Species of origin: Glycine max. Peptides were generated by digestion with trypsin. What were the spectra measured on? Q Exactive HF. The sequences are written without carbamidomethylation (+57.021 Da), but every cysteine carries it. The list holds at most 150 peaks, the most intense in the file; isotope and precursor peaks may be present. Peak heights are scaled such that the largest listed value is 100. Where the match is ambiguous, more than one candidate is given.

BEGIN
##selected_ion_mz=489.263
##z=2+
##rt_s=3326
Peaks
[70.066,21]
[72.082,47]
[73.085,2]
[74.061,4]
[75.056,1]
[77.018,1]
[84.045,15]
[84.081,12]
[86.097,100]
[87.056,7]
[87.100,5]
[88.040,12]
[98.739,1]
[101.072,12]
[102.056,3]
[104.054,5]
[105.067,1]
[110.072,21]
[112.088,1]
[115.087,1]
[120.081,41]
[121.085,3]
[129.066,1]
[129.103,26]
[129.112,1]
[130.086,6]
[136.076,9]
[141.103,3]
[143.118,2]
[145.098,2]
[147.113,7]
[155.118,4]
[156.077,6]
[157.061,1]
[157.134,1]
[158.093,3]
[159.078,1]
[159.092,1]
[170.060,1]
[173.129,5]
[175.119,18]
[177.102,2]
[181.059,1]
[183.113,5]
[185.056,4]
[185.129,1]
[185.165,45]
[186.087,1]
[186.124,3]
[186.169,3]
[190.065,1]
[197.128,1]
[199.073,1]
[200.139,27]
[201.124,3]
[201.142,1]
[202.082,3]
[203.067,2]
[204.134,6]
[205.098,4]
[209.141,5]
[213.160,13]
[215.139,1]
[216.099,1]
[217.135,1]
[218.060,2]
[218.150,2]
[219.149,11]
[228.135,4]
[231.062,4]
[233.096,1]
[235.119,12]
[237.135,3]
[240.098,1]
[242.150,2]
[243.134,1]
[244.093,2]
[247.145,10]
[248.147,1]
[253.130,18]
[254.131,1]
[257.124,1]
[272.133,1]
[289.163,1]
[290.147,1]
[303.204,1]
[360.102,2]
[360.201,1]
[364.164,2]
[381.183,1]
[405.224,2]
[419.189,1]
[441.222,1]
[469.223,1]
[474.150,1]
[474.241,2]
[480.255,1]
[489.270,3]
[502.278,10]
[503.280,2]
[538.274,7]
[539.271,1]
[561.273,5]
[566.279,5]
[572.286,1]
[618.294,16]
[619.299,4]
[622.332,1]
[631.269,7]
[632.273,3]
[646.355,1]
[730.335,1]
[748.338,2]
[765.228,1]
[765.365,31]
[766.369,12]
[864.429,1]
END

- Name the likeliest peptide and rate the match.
  #1 LVFGSNANR, probability 99%

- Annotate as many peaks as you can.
  175.119: y1
289.163: y2
360.201: y3
474.241: y4
561.273: y5
618.294: y6
765.365: y7
864.429: y8
213.160: b2
158.093: y1-NH3
272.133: y2-NH3
748.338: y7-NH3
185.165: a2
480.255: p-H2O++
177.102: int FG-CO
186.087: int NA
202.082: int SN
205.098: int FG
219.149: int VF-CO
247.145: int VF
72.082: imm. V
86.097: imm. L/I
87.056: imm. N
112.088: imm. R-NH3
120.081: imm. F
129.112: imm. R
73.085: imm. V 13C
87.100: imm. L/I 13C
121.085: imm. F 13C
186.169: a2 13C
248.147: int VF 13C
619.299: y6 13C
766.369: y7 13C
Likely also present: DDENVNSQPFM(ox)R, charge 3, m/z 489.88; its peaks: b2 231.062, b3 360.102, y3 469.223, b4 474.150, y4 566.279